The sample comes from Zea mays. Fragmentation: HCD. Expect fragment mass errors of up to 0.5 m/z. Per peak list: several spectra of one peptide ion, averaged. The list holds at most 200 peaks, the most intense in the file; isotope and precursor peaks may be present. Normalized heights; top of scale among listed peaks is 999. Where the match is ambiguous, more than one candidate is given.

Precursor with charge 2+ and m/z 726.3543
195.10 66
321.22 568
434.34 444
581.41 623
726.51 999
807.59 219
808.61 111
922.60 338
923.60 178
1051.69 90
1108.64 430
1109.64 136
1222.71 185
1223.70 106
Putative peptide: NDNGEDLLFLSSK (prob. 99%)
Theoretical neutral mass: 1450.6940 Da
Share of listed intensity explained: 76%
Marked peaks: 321.22 = y3 | 434.34 = y4 | 581.41 = y5 | 807.59 = y7 | 922.60 = y8 | 1051.69 = y9 | 1108.64 = y10 | 1222.71 = y11 | 808.61 = y7 iso1 | 923.60 = y8 iso1 | 1109.64 = y10 iso1 | 1223.70 = y11 iso1